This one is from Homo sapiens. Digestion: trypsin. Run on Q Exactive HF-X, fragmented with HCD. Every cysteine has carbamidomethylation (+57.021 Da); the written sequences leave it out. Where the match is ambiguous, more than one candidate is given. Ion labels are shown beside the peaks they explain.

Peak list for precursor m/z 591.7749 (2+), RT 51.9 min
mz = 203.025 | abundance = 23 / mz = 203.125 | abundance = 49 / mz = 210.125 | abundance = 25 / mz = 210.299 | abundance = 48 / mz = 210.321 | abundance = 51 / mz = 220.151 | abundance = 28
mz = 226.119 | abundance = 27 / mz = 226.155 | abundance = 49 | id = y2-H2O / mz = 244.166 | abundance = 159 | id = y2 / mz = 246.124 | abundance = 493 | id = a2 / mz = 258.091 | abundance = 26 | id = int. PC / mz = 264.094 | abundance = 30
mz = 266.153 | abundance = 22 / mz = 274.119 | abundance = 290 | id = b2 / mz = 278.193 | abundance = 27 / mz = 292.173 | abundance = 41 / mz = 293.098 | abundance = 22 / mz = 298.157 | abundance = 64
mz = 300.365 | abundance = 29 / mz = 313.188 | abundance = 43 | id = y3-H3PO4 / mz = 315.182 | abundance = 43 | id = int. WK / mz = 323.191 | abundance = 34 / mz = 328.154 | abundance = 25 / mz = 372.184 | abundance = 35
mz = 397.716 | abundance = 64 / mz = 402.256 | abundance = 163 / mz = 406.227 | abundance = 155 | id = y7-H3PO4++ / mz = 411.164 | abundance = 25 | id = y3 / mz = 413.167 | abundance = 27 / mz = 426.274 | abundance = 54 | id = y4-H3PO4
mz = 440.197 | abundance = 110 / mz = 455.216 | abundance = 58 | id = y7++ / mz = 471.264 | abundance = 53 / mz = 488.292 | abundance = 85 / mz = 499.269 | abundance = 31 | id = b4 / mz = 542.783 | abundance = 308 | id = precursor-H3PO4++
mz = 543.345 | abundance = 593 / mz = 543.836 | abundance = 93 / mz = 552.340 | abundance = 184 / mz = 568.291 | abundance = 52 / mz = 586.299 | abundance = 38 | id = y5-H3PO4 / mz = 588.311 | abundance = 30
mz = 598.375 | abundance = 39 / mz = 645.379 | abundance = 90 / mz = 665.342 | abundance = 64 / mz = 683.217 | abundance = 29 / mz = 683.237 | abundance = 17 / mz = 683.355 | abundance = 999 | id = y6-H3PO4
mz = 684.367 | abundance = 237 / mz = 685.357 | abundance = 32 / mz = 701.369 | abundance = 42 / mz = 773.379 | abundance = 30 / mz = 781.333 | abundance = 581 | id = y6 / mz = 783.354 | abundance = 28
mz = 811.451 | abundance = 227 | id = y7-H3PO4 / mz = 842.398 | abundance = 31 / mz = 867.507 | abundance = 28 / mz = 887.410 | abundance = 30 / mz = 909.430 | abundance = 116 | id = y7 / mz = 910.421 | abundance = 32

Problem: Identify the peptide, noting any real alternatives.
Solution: SWKPCLS(+79.97)PK, probability 99%

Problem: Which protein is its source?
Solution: Zinc finger protein 397 (ZNF397, Q8NF99), residues 176 to 184.

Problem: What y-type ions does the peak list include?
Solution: y2, y3, y6 and y7.

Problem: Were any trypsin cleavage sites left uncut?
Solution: None present.

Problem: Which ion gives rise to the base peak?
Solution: The ion at m/z 683.355 is y6-H3PO4, corresponding to the last 6 residues (PCLSPK), charge 1+ after loss of phosphoric acid.